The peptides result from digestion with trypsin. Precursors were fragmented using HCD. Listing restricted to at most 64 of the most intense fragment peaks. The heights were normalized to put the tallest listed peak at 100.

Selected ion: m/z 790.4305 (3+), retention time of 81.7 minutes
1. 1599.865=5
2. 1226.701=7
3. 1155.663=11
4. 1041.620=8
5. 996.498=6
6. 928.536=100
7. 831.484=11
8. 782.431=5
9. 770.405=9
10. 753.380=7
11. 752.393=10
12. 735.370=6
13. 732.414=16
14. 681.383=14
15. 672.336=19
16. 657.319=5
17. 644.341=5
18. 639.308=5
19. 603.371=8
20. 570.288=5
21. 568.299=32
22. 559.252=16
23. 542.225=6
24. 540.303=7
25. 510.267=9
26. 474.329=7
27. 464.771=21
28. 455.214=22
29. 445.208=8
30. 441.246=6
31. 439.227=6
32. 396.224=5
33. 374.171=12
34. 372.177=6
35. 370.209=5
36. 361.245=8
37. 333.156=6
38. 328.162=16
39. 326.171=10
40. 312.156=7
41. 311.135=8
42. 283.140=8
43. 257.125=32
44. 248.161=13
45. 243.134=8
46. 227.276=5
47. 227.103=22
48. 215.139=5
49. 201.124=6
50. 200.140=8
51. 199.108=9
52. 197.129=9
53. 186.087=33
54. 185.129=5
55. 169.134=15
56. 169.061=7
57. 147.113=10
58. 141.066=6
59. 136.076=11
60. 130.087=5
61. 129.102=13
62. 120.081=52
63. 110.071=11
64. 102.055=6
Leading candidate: ANAALESLPEFANLPVEELITK (high)
Mods: none
Molecular formula: C107H173N25O35
Calculated mass: 2368.2526 Da
Matched intensity: 87%
Bonds covered: 19 of 21
Neutral mass: 2368.270 Da
Stretches of unproven order: A1-N2, P9-E10
Matched peaks: 928.536 = y8; 120.081 = Imm-F; 186.087 = b2; 568.299 = int. PVEEL; 257.125 = b3; 455.214 = int. PVEE; 227.103 = int. PE; 464.771 = y8^2; 672.336 = int. PEFANL; 559.252 = int. PEFAN; 732.414 = y6; 328.162 = b4; 169.134 = int. PV-CO; 681.383 = int. PVEELI; 248.161 = y2; 129.102 = y1-H2O; 374.171 = int. PEF; 831.484 = y7; 1155.663 = y10; 326.171 = int. PVE; 147.113 = y1; 752.393 = b8-H2O; 197.129 = int. PV; 770.405 = b8; 199.108 = int. PE-CO; 1041.620 = y9; 603.371 = y5; 311.135 = b4-NH3; 243.134 = int. LE; 361.245 = y3; 445.208 = int. PEFA; 169.061 = b2-NH3; 1226.701 = y11; 474.329 = y4; 753.380 = b8-NH3; 441.246 = b5; 372.177 = int. EEL; 201.124 = int. SL; 996.498 = b10; 102.055 = Imm-E; 333.156 = int. FAN; 215.139 = int. IT; 1599.865 = y14; 639.308 = b7-H2O; 396.224 = int. ANLP; 130.087 = y1-NH3; 185.129 = int. AL; 657.319 = b7; 570.288 = b6; 370.209 = int. NAAL